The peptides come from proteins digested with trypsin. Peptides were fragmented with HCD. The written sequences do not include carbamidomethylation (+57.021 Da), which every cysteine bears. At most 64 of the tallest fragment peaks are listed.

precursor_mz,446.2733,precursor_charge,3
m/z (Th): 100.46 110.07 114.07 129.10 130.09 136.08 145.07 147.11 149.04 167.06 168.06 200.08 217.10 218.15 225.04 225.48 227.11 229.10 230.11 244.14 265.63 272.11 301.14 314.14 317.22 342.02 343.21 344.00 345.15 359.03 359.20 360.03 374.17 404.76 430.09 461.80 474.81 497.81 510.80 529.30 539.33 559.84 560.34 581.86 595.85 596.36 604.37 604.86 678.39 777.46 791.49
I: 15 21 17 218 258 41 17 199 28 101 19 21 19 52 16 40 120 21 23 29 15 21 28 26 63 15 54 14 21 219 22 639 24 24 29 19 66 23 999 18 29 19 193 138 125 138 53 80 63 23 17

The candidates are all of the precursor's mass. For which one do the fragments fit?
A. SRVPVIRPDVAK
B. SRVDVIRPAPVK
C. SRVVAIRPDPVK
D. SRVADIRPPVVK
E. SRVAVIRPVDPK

Pick A, SRVPVIRPDVAK. For the b and y ions, the match counts are 12 for A, 5 for B, 5 for C, 5 for D and 5 for E.

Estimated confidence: 99%
Interpreted peaks: 129.10 (y1-H2O) | 130.09 (y1-NH3) | 147.11 (y1) | 218.15 (y2) | 227.11 (b2-NH3) | 244.14 (b2) | 317.22 (y3) | 343.21 (b3) | 404.76 (b7^2) | 497.81 (y9^2) | 510.80 (b9^2) | 529.30 (y5) | 539.33 (b5) | 560.34 (b10^2) | 595.85 (b11^2) | 596.36 (b11^2 iso1) | 678.39 (int PVIRPD) | 791.49 (b7-NH3)